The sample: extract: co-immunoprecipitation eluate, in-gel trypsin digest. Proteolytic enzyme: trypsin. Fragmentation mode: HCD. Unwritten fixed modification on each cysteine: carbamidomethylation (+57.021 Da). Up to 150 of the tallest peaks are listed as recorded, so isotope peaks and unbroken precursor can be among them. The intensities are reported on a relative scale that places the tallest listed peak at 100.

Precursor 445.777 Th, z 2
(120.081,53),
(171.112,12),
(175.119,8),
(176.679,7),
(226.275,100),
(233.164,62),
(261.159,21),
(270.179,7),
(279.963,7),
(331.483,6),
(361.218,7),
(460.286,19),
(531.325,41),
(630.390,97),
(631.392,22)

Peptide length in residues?
8 residues long.

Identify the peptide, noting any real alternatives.
FIVAVVSR
Reliability: near certain, 99%
Lower-ranked matches: none found

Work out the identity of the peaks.
y6 at 630.390, a2 at 233.164, immonium F at 120.081, y5 at 531.325, y6 M+1 at 631.392, b2 at 261.159, y4 at 460.286, int VA at 171.112, y1 at 175.119, int VAV at 270.179, y3 at 361.218

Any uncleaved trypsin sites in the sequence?
None.

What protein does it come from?
starch synthase (CHLRE_06g282000v5, A0A2K3DPQ2, Chlamydomonas reinhardtii), residues 1051 to 1058 (not unique: other genes encoding it, 1).

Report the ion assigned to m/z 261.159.
m/z 261.159, ion b2, the first 2 residues (FI), charge 1+.